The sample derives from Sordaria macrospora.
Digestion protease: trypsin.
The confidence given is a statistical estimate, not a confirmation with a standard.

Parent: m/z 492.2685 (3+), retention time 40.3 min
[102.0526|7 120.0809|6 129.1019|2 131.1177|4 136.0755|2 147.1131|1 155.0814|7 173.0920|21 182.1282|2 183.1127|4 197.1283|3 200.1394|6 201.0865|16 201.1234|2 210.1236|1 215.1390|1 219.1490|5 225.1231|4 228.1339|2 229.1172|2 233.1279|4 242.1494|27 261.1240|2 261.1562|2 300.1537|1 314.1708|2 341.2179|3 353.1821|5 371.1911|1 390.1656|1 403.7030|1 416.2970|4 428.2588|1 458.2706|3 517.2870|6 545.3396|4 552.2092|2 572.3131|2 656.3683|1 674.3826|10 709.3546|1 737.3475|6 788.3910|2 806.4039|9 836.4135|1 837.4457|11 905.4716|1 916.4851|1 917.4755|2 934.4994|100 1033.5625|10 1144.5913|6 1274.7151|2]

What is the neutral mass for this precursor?
Neutral mass = 3 × (m/z − 1.00728) = 1473.784 Da.

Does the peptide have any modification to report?
Modifications to report: none.

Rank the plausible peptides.
AELQVPYEELRK 0.99

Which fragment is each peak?
147.1131 → y1
416.2970 → y3
545.3396 → y4
674.3826 → y5
837.4457 → y6
934.4994 → y7
1033.5625 → y8
517.2870 → y8 2+
1274.7151 → y10
201.0865 → b2
314.1708 → b3
129.1019 → y1-H2O
200.1394 → y3-NH3 2+
656.3683 → y5-H2O
916.4851 → y7-H2O
917.4755 → y7-NH3
1144.5913 → y9-NH3
572.3131 → y9-H2O 2+
173.0920 → a2
197.1283 → int(VP)
228.1339 → int(QV)
233.1279 → int(PY-CO)
242.1494 → int(LQ)
261.1240 → int(PY)
341.2179 → int(LQV)
353.1821 → int(ELQ-H2O)
371.1911 → int(ELQ)
390.1656 → int(PYE)
788.3910 → int(PYEELR)
136.0755 → imm. Y